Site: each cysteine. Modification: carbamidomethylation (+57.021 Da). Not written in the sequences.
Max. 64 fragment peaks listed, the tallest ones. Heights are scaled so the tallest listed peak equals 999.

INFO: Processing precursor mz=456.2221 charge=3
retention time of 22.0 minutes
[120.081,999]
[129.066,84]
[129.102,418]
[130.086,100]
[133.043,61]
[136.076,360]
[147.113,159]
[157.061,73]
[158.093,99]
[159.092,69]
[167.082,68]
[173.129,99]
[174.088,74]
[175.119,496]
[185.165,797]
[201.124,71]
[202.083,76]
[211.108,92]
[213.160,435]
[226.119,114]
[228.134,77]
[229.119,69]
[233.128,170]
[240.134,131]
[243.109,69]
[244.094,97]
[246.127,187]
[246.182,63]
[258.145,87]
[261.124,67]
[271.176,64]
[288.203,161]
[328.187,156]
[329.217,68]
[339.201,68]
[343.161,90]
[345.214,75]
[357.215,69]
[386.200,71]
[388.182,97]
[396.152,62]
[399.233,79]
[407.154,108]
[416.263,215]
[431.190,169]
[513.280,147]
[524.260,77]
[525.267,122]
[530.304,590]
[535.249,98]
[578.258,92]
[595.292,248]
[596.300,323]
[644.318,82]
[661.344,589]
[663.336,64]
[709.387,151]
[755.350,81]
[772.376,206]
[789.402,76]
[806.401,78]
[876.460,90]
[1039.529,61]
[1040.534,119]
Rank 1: [+43.0058]-KDSGFQMNQLR (0.25)
Precursor neutral mass: 1365.644 Da
Marked peaks: 120.081 = Imm-F, 158.093 = y_1-NH3+, 175.119 = y_1+, 271.176 = y_2-NH3+, 288.203 = y_2+, 399.233 = y_3-NH3+, 407.154 = internal DSGF, 416.263 = y_3+, 431.190 = b_4+, 513.280 = y_4-NH3+, 530.304 = y_4+, 578.258 = b_5+, 644.318 = y_5-NH3+, 661.344 = y_5+, 772.376 = y_6-NH3+, 789.402 = y_6+

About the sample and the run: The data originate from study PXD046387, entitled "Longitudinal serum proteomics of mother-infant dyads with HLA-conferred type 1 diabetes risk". The biological material was derived from Homo sapiens. The sample: material: cord blood serum; clinical group: HLA-conferred type 1 diabetes risk; time: birth. The proteins were cleaved with trypsin. Peptides were fragmented with HCD and the spectra were recorded on Q Exactive HF.